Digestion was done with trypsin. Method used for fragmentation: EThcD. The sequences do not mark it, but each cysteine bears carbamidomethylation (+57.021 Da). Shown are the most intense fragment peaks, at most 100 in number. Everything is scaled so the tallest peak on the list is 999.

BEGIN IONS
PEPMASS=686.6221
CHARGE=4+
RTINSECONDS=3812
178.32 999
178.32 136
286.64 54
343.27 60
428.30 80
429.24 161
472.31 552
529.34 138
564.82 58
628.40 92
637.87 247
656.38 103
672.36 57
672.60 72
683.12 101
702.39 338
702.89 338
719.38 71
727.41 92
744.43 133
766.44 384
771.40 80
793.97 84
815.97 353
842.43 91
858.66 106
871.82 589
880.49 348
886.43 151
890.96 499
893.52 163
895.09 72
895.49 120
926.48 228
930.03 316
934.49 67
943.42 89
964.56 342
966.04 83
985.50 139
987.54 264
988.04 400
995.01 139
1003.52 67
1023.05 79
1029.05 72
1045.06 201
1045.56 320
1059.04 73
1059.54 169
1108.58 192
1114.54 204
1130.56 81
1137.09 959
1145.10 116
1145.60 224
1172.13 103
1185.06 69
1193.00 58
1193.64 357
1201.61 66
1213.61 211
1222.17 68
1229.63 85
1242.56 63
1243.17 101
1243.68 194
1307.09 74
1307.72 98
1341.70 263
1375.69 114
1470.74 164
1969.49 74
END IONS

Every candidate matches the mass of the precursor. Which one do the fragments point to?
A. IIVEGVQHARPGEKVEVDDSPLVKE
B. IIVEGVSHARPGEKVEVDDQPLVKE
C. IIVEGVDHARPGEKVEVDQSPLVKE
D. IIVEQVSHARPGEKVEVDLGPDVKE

A, sequence IIVEGVQHARPGEKVEVDDSPLVKE. Ion matches (b, y, c and z): 36 for A, 12 for B, 16 for C and 9 for D.

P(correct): 0.99
Annotated peaks:
- 343.27: c3
- 472.31: c4
- 529.34: c5
- 628.40: c6
- 637.87: c12 2+
- 656.38: z6
- 702.39: c13 2+
- 702.89: c13 2+ 13C
- 766.44: c14 2+
- 771.40: z7
- 815.97: c15 2+
- 871.82: c24 3+
- 880.49: c16 2+
- 886.43: z8
- 890.96: z16 2+
- 893.52: c8
- 926.48: z17 2+
- 930.03: c17 2+
- 934.49: y17 2+
- 964.56: c9
- 985.50: z9
- 987.54: c18 2+
- 988.04: c18 2+ 13C
- 995.01: z18 2+
- 1045.06: c19 2+
- 1045.56: c19 2+ 13C
- 1059.04: z19 2+
- 1059.54: z19 2+ 13C
- 1108.58: z20 2+
- 1114.54: z10
- 1130.56: y10
- 1137.09: c21 2+
- 1145.10: y21 2+
- 1145.60: y21 2+ 13C
- 1193.64: c22 2+
- 1201.61: z22 2+
- 1213.61: z11
- 1229.63: y11
- 1243.17: c23 2+
- 1243.68: c23 2+ 13C
- 1341.70: z12
- 1470.74: z13